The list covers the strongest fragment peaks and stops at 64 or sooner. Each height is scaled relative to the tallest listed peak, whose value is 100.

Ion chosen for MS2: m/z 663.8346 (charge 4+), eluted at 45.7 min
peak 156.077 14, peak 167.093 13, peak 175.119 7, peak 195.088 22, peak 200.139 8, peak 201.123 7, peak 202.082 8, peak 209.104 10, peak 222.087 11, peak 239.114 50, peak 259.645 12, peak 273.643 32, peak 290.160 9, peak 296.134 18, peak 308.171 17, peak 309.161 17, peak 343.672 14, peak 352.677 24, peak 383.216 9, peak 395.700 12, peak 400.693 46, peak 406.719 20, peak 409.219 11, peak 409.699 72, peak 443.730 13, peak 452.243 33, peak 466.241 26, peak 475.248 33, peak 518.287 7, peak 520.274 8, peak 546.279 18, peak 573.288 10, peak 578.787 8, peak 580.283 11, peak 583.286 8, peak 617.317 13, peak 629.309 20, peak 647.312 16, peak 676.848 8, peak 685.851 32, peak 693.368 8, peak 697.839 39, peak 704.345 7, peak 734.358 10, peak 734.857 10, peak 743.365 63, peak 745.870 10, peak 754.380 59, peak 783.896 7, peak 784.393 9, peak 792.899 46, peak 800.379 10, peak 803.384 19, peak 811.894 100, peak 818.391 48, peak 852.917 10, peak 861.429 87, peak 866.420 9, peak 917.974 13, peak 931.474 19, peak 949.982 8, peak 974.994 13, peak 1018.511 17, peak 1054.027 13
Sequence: THGIHASNIVDLTQTDRC[+57.0215]LHARH
ID confidence: very high
Mods: carbamidomethylation on C18; Calculated monoisotopic mass: 2651.3099 Da; Mass error: -0.2 ppm; Share of listed intensity explained: 72%; Bond coverage: 17 of 22; Measured neutral mass: 2651.309 Da
Matched peaks: 811.894: y13(2+), 861.429: y14(2+), 409.699: b8(2+), 754.380: y12(2+), 239.114: b2, 818.391: b8, 400.693: b8-H2O(2+), 697.839: y11(2+), 475.248: y7(2+), 273.643: b5(2+), 466.241: b9(2+), 352.677: b7(2+), 195.088: int(HG), 931.474: b9, 803.384: y13-NH3(2+), 546.279: b5, 296.134: b3, 308.171: int(HGI), 1018.511: y17(2+), 309.161: b6(2+), 647.312: y10(2+), 343.672: b7-H2O(2+), 156.077: y1, 974.994: y16(2+), 1054.027: y18(2+), 617.317: b6, 167.093: int(HG-CO), 917.974: y15(2+), 409.219: b4, 852.917: y14-NH3(2+), 573.288: b11(2+), 209.104: int(HA), 800.379: b8-H2O, 745.870: y12-NH3(2+), 383.216: y3, 520.274: y4, 583.286: y9(2+), 202.082: int(SN), 518.287: a5, 704.345: b7

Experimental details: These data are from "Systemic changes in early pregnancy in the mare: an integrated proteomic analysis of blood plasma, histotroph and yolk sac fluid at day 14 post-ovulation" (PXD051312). Species of origin: Equus caballus. Proteolytic enzyme: trypsin. The spectra were recorded with HCD fragmentation.